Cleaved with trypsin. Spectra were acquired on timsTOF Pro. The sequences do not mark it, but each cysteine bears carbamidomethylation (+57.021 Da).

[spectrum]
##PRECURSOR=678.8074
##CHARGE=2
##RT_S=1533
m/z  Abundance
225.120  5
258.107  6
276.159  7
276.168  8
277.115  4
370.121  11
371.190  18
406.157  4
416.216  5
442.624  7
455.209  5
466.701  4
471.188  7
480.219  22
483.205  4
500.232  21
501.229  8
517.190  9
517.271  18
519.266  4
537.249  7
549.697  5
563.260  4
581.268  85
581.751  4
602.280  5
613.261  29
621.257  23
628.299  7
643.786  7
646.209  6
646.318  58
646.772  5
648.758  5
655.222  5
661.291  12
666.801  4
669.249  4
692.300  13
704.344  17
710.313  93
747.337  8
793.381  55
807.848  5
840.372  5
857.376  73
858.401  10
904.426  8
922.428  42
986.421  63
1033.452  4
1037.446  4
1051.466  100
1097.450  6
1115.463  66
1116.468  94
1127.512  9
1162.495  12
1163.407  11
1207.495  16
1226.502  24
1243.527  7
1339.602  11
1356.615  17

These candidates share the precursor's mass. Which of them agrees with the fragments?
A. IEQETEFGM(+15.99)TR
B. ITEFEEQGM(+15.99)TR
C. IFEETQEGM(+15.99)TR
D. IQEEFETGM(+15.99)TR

IQEEFETGM(+15.99)TR, candidate D. b and y ion matches: 7 for A, 3 for B, 3 for C and 10 for D.

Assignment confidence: 0.99
Ion assignments:
- 225.120: b(2)-NH3+
- 258.107: int(QE)
- 276.168: y(2)+
- 277.115: int(EF)
- 371.190: b(3)+
- 406.157: int(EEF)
- 480.219: y(4)+
- 483.205: b(4)-NH3+
- 500.232: b(4)+
- 517.271: y(5)-CH4SO+
- 563.260: y(5)-H2O+
- 581.268: y(5)+
- 613.261: y(10)-H2O++
- 692.300: y(6)-H2O+
- 710.313: y(6)+
- 793.381: y(7)-CH4SO+
- 857.376: y(7)+
- 922.428: y(8)-CH4SO+
- 986.421: y(8)+
- 1051.466: y(9)-CH4SO+
- 1097.450: y(9)-H2O+
- 1115.463: y(9)+
- 1226.502: y(10)-NH3+
- 1243.527: y(10)+